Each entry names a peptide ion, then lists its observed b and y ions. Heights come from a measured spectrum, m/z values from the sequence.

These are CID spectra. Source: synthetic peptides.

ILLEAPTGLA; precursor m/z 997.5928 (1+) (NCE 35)
340.259 [6] "b3"
361.208 [6] "y4"
458.261 [485] "y5"
469.302 [2] "b4"
529.298 [126] "y6"
540.339 [37] "b5"
637.392 [28] "b6"
658.341 [40] "y7"
738.440 [44] "b7"
771.425 [59] "y8"
795.461 [225] "b8"
884.509 [22] "y9"
908.545 [1000] "b9"

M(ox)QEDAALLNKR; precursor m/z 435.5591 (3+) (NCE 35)
175.119 [19] "y1"
209.132 [18] "y3^2+"
265.674 [101] "y4^2+"
276.101 [116] "b2"
303.214 [26] "y2"
322.216 [146] "y5^2+"
357.735 [159] "y6^2+"
393.253 [1000] "y7^2+"
405.144 [53] "b3"
417.257 [203] "y3"
450.767 [751] "y8^2+"
515.288 [906] "y9^2+"
520.171 [79] "b4"
530.341 [209] "y4"
565.779 [3] "b10^2+"
579.317 [270] "y10^2+"
591.208 [36] "b5"
643.425 [62] "y5"
662.245 [80] "b6"
714.462 [11] "y6"
775.329 [49] "b7"
785.499 [6] "y7"
888.413 [2] "b8"
900.526 [2] "y8"

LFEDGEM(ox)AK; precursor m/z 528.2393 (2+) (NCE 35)
218.150 [13] "y2"
247.618 [1] "y4^2+"
261.160 [406] "b2"
276.128 [1] "y5^2+"
333.642 [1] "y6^2+"
365.185 [40] "y3"
390.202 [99] "b3"
398.163 [20] "y7^2+"
471.697 [123] "y8^2+"
494.228 [27] "y4"
505.229 [95] "b4"
551.249 [159] "y5"
562.251 [9] "b5"
666.276 [382] "y6"
691.293 [18] "b6"
795.319 [1000] "y7"
838.329 [14] "b7"
909.366 [25] "b8"
942.387 [103] "y8"